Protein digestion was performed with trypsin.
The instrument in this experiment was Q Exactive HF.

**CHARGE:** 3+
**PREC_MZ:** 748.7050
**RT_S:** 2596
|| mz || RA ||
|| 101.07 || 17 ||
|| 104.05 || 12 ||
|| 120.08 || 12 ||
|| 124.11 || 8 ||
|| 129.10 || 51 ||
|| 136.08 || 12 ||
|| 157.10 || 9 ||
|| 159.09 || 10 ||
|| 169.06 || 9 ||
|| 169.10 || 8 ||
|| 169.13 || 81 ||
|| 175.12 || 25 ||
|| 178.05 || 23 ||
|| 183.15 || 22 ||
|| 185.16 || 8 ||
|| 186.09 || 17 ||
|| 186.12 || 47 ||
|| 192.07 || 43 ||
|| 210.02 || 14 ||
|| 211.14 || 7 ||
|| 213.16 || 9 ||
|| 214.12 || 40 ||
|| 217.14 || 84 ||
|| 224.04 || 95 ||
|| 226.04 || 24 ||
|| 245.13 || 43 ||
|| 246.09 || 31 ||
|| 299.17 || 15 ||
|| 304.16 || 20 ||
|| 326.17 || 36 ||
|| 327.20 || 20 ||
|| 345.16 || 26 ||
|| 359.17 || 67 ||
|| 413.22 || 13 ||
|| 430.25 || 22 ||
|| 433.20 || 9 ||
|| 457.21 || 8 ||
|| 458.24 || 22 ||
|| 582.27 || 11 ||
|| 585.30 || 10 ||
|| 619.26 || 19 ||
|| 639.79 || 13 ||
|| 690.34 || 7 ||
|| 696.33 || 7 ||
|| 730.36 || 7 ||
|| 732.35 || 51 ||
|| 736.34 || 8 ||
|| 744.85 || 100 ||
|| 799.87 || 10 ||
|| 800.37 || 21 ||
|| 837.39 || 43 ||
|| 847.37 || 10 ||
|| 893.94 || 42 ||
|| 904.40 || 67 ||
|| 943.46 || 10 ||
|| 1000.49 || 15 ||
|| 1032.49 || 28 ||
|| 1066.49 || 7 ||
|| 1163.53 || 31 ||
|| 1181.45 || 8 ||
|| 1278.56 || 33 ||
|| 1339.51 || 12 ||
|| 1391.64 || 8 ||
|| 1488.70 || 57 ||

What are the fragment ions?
{"y1 +R": 175.12, "y2 +E": 304.16, "y3 +E": 433.20, "y5 +GE": 619.26, "y6 +I": 732.35, "y7 +D": 847.37, "y8 +G": 904.40, "y9 +K": 1032.49, "y10 +M": 1163.53, "y10^2+": 582.27, "y11 +D": 1278.56, "y11^2+": 639.79, "y12 +I": 1391.64, "y12^2+": 696.33, "y13 +P": 1488.70, "y13^2+": 744.85, "y15^2+ +GQ": 837.39, "y16^2+ +L": 893.94, "y17^2+ +V": 943.46, "y18^2+ +N": 1000.49, "b2 +IM": 245.13, "b3 +N": 359.17, "b4 +V": 458.24, "y13-NH3^2+": 736.34, "y14-H2O^2+": 799.87, "y14-NH3^2+": 800.37, "a2": 217.14, "a4": 430.25, "int PI-CO": 183.15, "int VL-CO": 185.16, "int GQ": 186.09, "int KG": 186.12, "int PI": 211.14, "int VL": 213.16, "int NV": 214.12, "int MN": 246.09, "int LGQ": 299.17, "int PID": 326.17, "int NVL": 327.20, "int MNV": 345.16, "int PIDM": 457.21, "int PIDMK": 585.30, "Imm-Q": 101.07, "Imm-M": 104.05}

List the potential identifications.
{"IMNVLGQPIDMKGDIGEEER": 0.99}

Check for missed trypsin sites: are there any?
The missed-cleavage count is 1, with no cut after K12.

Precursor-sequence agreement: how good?
The expected m/z is 748.7048, making the error +0.3 ppm.

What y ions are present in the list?
y1, y2, y3, y5, y6, y7, y8, y9, y10, y11, y12, y13, y15, y16, y17 and y18.

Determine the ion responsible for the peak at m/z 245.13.
The peak at m/z 245.13 belongs to b2, i.e. the first 2 residues (IM), charge 1+.